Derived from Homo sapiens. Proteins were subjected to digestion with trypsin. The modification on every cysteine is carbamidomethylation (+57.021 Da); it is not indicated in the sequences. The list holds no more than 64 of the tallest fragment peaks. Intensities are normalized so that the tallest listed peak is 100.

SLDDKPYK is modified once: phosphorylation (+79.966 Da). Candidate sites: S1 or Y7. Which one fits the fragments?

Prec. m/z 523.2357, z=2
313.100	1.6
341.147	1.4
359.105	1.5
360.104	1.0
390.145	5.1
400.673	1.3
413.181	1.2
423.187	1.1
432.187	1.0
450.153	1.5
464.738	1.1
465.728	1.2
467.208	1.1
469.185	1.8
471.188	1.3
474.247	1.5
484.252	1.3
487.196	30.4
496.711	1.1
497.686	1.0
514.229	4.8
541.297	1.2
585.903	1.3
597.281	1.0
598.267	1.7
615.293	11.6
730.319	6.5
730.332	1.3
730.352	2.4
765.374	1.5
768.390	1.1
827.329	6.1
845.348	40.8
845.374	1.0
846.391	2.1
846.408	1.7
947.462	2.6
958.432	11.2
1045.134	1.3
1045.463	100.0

The modification is located at Y7, i.e. SLDDKPY(+79.97)K. y3 at 487.196, y4 at 615.293 and y6 at 845.348 can be explained by Y7 but not by S1.

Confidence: 99%
Interpreted peaks:
- y2, 390.15
- y3, 487.20
- y4, 615.29
- y5, 730.32
- y6, 845.35
- y7, 958.43
- y3-H2O, 469.19
- y4-H2O, 597.28
- y4-NH3, 598.27
- y6-H2O, 827.33
- precursor-H3PO4++, 474.25
- precursor-H2O++, 514.23
- precursor, 1045.46